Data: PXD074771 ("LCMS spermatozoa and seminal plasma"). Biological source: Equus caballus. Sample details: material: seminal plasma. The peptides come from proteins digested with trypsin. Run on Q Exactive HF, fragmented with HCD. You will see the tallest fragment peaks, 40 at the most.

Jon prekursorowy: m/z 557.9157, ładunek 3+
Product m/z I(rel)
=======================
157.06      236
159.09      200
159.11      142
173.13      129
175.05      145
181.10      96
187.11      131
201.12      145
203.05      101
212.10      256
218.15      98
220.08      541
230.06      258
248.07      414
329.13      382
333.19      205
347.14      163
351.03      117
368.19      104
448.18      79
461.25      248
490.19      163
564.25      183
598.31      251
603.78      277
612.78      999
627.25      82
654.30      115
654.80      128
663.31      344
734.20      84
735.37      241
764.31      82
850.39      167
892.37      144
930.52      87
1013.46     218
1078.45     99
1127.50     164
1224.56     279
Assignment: C(cam)SVTPNYDHHGAWK
Conf.: 0.99
Mods: carbamidomethylation on C1 | Theoretical neutral mass: 1670.7260 Da | Precursor error: -0.4 ppm | Bonds covered: 10 of 13 | Observed mass: 1670.725 Da | Peptide ends: one end was not made by the enzyme
Ions assigned: 333.19 is y_2+; 461.25 is y_4+; 598.31 is y_5+; 735.37 is y_6+; 368.19 is y_6++; 850.39 is y_7+; 1013.46 is y_8+; 1127.50 is y_9+; 564.25 is y_9++; 1224.56 is y_10+; 612.78 is y_10++; 663.31 is y_11++; 248.07 is b_2+; 347.14 is b_3+; 448.18 is b_4+; 603.78 is y_10-H2O++; 654.30 is y_11-H2O++; 230.06 is b_2-H2O+; 329.13 is b_3-H2O+; 220.08 is a_2+; 159.11 is int SV-CO; 173.13 is int VT-CO; 187.11 is int SV; 201.12 is int VT; 212.10 is int PN; 490.19 is int PNYD; 627.25 is int PNYDH; 764.31 is int PNYDHH; 159.09 is immonium W; 654.80 is y_11-H2O++ 13C